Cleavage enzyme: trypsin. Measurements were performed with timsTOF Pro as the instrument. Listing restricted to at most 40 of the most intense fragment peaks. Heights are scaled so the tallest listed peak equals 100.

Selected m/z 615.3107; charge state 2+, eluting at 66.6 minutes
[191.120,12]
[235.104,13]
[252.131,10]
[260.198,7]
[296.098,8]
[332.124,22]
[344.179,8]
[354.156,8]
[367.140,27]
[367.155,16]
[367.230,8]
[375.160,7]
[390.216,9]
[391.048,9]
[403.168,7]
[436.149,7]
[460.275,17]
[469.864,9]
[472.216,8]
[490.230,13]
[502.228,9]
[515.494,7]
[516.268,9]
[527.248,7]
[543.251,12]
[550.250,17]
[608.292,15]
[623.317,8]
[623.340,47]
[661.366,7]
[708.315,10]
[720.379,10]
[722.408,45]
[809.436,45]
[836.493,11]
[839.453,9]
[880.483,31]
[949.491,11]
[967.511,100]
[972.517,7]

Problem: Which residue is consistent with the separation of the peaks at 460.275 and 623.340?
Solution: Subtraction gives 163.065, which matches the residue mass of tyrosine (Y) (163.063).

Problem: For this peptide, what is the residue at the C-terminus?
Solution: Lysine (K)

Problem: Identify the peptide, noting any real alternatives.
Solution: DFSASVYAELK, probable

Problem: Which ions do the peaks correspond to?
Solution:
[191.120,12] [?]
[235.104,13] [a2]
[252.131,10] [?]
[260.198,7] [y2]
[296.098,8] [?]
[332.124,22] [b3-H2O]
[344.179,8] [?]
[354.156,8] [?]
[367.140,27] [?]
[367.155,16] [?]
[367.230,8] [?]
[375.160,7] [?]
[390.216,9] [?]
[391.048,9] [?]
[403.168,7] [b4-H2O]
[436.149,7] [?]
[460.275,17] [y4]
[469.864,9] [?]
[472.216,8] [?]
[490.230,13] [?]
[502.228,9] [?]
[515.494,7] [?]
[516.268,9] [?]
[527.248,7] [?]
[543.251,12] [?]
[550.250,17] [?]
[608.292,15] [?]
[623.317,8] [?]
[623.340,47] [y5]
[661.366,7] [?]
[708.315,10] [?]
[720.379,10] [?]
[722.408,45] [y6]
[809.436,45] [y7]
[836.493,11] [?]
[839.453,9] [?]
[880.483,31] [y8]
[949.491,11] [y9-H2O]
[967.511,100] [y9]
[972.517,7] [?]

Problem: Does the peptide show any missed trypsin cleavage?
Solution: Missed sites: 0.

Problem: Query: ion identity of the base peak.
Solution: Peak at m/z 967.511, assigned y9: the last 9 residues (SASVYAELK), charge 1+.

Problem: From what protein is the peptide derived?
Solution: Serpin peptidase inhibitor, clade G (C1 inhibitor), member 1 (A0A8C1RXI9, Cyprinus carpio), residues 253 to 263; number of other genes with the same peptide: 3.